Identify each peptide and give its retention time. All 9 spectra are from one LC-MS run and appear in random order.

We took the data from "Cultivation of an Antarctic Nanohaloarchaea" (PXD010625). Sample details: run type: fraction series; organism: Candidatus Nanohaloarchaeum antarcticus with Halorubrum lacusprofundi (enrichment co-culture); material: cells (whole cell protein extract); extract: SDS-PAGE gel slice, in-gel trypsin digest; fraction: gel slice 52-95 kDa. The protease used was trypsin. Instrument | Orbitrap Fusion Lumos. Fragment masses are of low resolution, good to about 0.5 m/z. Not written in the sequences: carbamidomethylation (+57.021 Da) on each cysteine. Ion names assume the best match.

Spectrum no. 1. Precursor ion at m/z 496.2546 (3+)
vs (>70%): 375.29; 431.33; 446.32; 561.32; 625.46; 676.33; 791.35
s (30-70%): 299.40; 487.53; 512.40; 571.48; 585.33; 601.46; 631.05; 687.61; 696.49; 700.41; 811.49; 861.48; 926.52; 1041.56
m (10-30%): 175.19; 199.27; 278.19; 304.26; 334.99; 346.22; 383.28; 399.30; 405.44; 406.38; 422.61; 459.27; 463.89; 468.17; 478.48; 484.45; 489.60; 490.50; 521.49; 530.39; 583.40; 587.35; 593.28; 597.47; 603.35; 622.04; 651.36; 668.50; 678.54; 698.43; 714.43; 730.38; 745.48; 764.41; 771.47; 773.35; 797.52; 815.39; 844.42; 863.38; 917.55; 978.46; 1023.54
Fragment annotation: {"175.19": "y(1)", "304.26": "y(2)", "375.29": "y(3)", "446.32": "y(4)", "561.32": "y(5)", "676.33": "y(6)", "791.35": "y(7)", "631.05": "y(11)²⁺", "687.61": "y(12)²⁺", "383.28": "b(3)", "512.40": "b(4)", "625.46": "b(5)", "696.49": "b(6)", "811.49": "b(7)", "406.38": "b(7)²⁺", "926.52": "b(8)", "463.89": "b(8)²⁺", "1041.56": "b(9)", "521.49": "b(9)²⁺", "773.35": "y(7)-H2O", "844.42": "y(8)-H2O", "1023.54": "b(9)-H2O", "583.40": "b(11)-H2O²⁺", "199.27": "a(2)", "597.47": "a(5)", "678.54": "y(12)-H2O²⁺ or b(6)-H2O"}
Peptide matches: {"LIRELADDDAAER": "99%"}
Recorded at 25.8 min

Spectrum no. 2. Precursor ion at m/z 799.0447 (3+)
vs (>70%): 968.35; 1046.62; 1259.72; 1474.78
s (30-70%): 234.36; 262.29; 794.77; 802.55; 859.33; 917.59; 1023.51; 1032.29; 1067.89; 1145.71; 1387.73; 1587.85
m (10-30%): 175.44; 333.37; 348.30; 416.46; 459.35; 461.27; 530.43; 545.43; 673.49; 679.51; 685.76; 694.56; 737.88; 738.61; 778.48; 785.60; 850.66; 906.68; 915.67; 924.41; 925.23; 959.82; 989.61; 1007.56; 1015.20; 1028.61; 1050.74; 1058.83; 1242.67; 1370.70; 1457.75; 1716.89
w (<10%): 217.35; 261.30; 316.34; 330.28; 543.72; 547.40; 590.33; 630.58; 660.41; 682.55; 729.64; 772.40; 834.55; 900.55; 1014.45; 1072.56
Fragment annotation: {"416.46": "y(3)", "545.43": "y(4)", "673.49": "y(5)", "802.55": "y(6)", "917.59": "y(7)", "459.35": "y(7)²⁺", "1046.62": "y(8)", "1145.71": "y(9)", "1259.72": "y(10)", "630.58": "y(10)²⁺", "1387.73": "y(11)", "694.56": "y(11)²⁺", "1474.78": "y(12)", "737.88": "y(12)²⁺", "1587.85": "y(13)", "794.77": "y(13)²⁺", "1716.89": "y(14)", "859.33": "y(14)²⁺", "924.41": "y(15)²⁺", "968.35": "y(16)²⁺", "1032.29": "y(17)²⁺", "1067.89": "y(18)²⁺", "262.29": "b(2)", "333.37": "b(3)", "461.27": "b(4)", "679.51": "b(6)", "900.55": "y(7)-NH3", "1028.61": "y(8)-H2O", "1242.67": "y(10)-NH3", "1457.75": "y(12)-NH3", "915.67": "y(15)-H2O²⁺", "1058.83": "y(18)-H2O²⁺", "234.36": "a(2)", "530.43": "b(5)-H2O or y(13)³⁺", "785.60": "y(13)-H2O²⁺ or y(6)-NH3"}
Peptide matches: {"NFAQSMELSQNVEDEQELKR": "99%"}
Recorded at 30.8 min

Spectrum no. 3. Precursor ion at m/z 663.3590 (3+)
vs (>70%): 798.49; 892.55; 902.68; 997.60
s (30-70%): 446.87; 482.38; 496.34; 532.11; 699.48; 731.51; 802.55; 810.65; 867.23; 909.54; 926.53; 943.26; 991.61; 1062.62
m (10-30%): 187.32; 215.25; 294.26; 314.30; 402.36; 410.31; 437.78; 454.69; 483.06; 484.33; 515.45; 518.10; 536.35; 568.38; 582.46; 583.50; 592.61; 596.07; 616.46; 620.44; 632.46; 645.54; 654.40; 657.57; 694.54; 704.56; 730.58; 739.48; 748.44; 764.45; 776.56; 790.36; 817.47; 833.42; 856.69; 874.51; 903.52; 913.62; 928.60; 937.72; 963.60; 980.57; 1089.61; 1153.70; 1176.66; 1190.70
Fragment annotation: {"294.26": "y(2)", "536.35": "y(4)", "699.48": "y(5)", "798.49": "y(6)", "926.53": "y(7)", "997.60": "y(8)", "1153.70": "y(10)", "410.31": "b(4)", "620.44": "b(6)", "748.44": "b(8)", "892.55": "b(10)", "446.87": "b(10)²⁺", "991.61": "b(11)", "496.34": "b(11)²⁺", "1062.62": "b(12)", "532.11": "b(12)²⁺", "1190.70": "b(13)", "596.07": "b(13)²⁺", "645.54": "b(14)²⁺", "909.54": "y(7)-NH3", "980.57": "y(8)-NH3", "568.38": "y(10)-H2O²⁺", "817.47": "b(9)-H2O", "874.51": "b(10)-H2O", "437.78": "b(10)-H2O²⁺", "657.57": "precursor-H2O³⁺"}
Peptide matches: {"SKGHPLGASGVAQVYEIFK": "99%"}
Recorded at 33.4 min

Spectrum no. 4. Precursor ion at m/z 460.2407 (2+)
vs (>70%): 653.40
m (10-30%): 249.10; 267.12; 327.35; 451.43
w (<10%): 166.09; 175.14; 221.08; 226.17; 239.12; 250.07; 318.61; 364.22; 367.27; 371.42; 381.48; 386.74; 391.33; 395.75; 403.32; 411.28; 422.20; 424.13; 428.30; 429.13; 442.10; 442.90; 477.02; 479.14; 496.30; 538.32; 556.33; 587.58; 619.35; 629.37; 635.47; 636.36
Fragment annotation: {"428.30": "y(4)", "556.33": "y(5)", "653.40": "y(6)", "327.35": "y(6)²⁺", "395.75": "y(7)²⁺", "267.12": "b(2)", "636.36": "y(6)-NH3", "249.10": "b(2)-H2O", "629.37": "b(6)-NH3", "239.12": "a(2)", "451.43": "precursor-H2O²⁺", "429.13": "y(4) 13C"}
Peptide matches: {"EHPQGPVR": "99%"}
Recorded at 19.1 min

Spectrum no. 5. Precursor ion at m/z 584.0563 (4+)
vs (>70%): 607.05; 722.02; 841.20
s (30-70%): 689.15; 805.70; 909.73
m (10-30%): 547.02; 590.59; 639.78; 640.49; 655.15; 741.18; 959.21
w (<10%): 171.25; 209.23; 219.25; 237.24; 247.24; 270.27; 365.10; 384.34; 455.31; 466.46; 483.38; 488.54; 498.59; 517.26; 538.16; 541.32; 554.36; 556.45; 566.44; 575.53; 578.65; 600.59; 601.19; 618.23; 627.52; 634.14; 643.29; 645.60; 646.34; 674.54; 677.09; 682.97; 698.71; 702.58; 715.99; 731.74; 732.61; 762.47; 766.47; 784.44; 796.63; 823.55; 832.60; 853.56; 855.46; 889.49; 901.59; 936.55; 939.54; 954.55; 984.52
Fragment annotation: {"575.53": "y(4)", "547.02": "y(9)²⁺", "590.59": "y(10)²⁺", "655.15": "y(11)²⁺", "741.18": "y(13)²⁺", "805.70": "y(14)²⁺", "841.20": "y(15)²⁺", "909.73": "y(16)²⁺", "607.05": "y(16)³⁺", "959.21": "y(17)²⁺", "639.78": "y(17)³⁺", "689.15": "y(18)³⁺", "722.02": "y(19)³⁺", "171.25": "b(2)", "270.27": "b(3)", "853.56": "b(8)", "954.55": "b(9)", "936.55": "b(9)-H2O"}
Peptide matches: {"GLVFVHAETAESPYVASRPFR": "99%"}
Recorded at 31.8 min

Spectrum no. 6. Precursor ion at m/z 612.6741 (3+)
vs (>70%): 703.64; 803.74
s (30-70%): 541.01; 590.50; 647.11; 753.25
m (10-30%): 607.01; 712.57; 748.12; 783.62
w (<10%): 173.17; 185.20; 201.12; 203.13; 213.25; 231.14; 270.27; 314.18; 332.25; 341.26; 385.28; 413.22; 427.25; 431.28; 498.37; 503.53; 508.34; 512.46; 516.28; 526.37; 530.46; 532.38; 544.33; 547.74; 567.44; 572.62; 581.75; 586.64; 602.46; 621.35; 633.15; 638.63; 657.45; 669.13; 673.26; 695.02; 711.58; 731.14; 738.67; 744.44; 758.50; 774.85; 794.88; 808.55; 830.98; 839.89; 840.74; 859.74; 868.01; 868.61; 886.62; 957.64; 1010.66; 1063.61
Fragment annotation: {"567.44": "y(5)", "512.46": "y(10)²⁺", "541.01": "y(11)²⁺", "590.50": "y(12)²⁺", "647.11": "y(13)²⁺", "703.64": "y(14)²⁺", "753.25": "y(15)²⁺", "803.74": "y(16)²⁺", "868.01": "y(17)²⁺", "231.14": "b(2)", "332.25": "b(3)", "431.28": "b(4)", "544.33": "b(5)", "1063.61": "y(11)-NH3", "314.18": "b(3)-H2O", "526.37": "b(5)-H2O", "203.13": "a(2)", "413.22": "b(4)-H2O or y(4)-NH3", "607.01": "precursor-H2O³⁺"}
Peptide matches: {"TETVLLVGGGGREHAIAR": "99%"}
Recorded at 27.3 min

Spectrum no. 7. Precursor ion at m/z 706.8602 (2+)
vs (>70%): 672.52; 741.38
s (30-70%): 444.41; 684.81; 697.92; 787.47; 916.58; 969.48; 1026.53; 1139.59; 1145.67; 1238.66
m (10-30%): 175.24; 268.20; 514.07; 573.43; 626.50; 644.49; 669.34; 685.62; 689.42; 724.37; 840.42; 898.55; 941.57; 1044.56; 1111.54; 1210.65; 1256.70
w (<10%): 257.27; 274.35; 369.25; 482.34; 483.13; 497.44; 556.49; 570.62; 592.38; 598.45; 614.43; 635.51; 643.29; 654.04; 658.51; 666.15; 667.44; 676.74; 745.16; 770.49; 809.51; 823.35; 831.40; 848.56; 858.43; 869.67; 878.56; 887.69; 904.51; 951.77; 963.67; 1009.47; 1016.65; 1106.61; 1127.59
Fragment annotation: {"175.24": "y(1)", "274.35": "y(2)", "444.41": "y(4)", "573.43": "y(5)", "672.52": "y(6)", "787.47": "y(7)", "916.58": "y(8)", "1044.56": "y(9)", "1145.67": "y(10)", "268.20": "b(2)", "369.25": "b(3)", "497.44": "b(4)", "626.50": "b(5)", "741.38": "b(6)", "840.42": "b(7)", "969.48": "b(8)", "1026.53": "b(9)", "1139.59": "b(10)", "1238.66": "b(11)", "257.27": "y(2)-NH3", "770.49": "y(7)-NH3", "898.55": "y(8)-H2O", "1127.59": "y(10)-H2O", "724.37": "b(6)-NH3", "823.35": "b(7)-NH3", "1009.47": "b(9)-NH3", "598.45": "a(5)", "1210.65": "a(11)", "514.07": "y(9)-H2O²⁺ or b(9)²⁺", "697.92": "precursor-H2O²⁺"}
Peptide matches: {"(-17.03)-QRTQEDVEGIVR": "99%"}
Recorded at 27.7 min

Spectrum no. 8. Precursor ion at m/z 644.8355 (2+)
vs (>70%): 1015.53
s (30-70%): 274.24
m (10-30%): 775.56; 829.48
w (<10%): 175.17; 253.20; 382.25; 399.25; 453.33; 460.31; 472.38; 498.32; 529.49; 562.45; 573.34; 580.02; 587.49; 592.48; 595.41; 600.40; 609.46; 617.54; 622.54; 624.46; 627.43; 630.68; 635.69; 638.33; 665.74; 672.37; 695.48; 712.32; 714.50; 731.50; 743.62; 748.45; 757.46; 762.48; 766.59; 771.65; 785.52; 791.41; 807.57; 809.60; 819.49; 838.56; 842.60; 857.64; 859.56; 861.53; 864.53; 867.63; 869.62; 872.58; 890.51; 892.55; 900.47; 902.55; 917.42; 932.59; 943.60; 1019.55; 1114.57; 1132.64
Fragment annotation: {"175.17": "y(1)", "274.24": "y(2)", "460.31": "y(4)", "672.37": "y(6)", "819.49": "y(7)", "890.51": "y(8)", "1019.55": "y(9)", "399.25": "b(3)", "617.54": "b(5)", "714.50": "b(6)", "829.48": "b(7)", "900.47": "b(8)", "1015.53": "b(9)", "1114.57": "b(10)", "253.20": "b(2)-NH3", "382.25": "b(3)-NH3", "453.33": "b(4)-NH3", "600.40": "b(5)-NH3", "635.69": "precursor-H2O²⁺"}
Peptide matches: {"LREAFPDADVR": "99%"}
Recorded at 27.1 min

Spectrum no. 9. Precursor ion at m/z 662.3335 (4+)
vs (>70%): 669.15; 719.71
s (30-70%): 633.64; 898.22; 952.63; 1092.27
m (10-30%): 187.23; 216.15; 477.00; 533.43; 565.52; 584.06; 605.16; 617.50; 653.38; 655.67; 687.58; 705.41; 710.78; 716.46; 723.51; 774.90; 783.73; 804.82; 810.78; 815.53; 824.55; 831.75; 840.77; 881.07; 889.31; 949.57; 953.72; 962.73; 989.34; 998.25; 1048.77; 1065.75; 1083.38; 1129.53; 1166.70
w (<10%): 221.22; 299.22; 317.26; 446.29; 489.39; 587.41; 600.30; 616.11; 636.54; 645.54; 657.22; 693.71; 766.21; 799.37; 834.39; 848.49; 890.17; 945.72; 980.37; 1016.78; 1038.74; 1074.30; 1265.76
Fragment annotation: {"489.39": "y(4)", "617.50": "y(5)", "716.46": "y(6)", "815.53": "y(7)", "952.63": "y(8)", "477.00": "y(8)²⁺", "1065.75": "y(9)", "1166.70": "y(10)", "584.06": "y(10)²⁺", "1265.76": "y(11)", "633.64": "y(11)²⁺", "669.15": "y(12)²⁺", "719.71": "y(13)²⁺", "783.73": "y(14)²⁺", "840.77": "y(15)²⁺", "898.22": "y(16)²⁺", "962.73": "y(17)²⁺", "998.25": "y(18)²⁺", "1048.77": "y(19)²⁺", "1092.27": "y(20)²⁺", "216.15": "b(2)", "317.26": "b(3)", "723.51": "b(7)", "600.30": "y(5)-NH3", "299.22": "b(3)-H2O", "446.29": "b(4)-H2O", "705.41": "b(7)-H2O", "533.43": "y(9)²⁺ or b(5)-H2O", "834.39": "b(8)-H2O or b(23)³⁺", "953.72": "y(8) 13C"}
Peptide matches: {"SQTFSTAEDNQTAVTIHVVQGERK": "99%"}
Recorded at 28.1 min